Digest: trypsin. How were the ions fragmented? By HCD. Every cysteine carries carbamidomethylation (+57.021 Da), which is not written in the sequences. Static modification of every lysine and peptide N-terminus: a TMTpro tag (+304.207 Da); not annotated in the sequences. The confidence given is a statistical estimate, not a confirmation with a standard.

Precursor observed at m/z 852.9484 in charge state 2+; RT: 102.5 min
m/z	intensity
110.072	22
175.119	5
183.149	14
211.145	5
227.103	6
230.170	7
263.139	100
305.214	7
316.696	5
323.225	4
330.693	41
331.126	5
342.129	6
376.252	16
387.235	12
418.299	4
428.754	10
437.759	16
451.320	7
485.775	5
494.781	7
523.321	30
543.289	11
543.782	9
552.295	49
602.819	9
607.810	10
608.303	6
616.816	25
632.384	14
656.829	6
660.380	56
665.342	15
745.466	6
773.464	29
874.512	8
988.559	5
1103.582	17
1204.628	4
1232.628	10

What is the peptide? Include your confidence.
1. AFHITNDEPIPF	confident, 99%

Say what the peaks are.
263.139: y2 +PF, 376.252: b1 +A, 523.321: b2 +F, 660.380: b3 +H, 773.464: b4 +I, 874.512: b5 +T, 988.559: b6 +N, 494.781: b6++, 1103.582: b7 +D, 552.295: b7++, 1232.628: b8 +E, 616.816: b8++, 665.342: b9++ +P, 485.775: b6-H2O++, 543.289: b7-H2O++, 543.782: b7-NH3++, 607.810: b8-H2O++, 608.303: b8-NH3++, 656.829: b9-NH3++, 632.384: a3, 745.466: a4, 1204.628: a8, 183.149: int. PI-CO, 211.145: int. PI, 227.103: int. EP, 331.126: int. TND, 342.129: int. DEP, 110.072: imm(H), 305.214: whole tag

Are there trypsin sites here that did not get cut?
None.

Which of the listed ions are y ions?
y2.

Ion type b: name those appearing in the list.
b1, b2, b3, b4, b5, b6, b7, b8 and b9.

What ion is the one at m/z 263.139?
The ion y2 accounts for m/z 263.139: the last 2 residues (PF), charge 1+.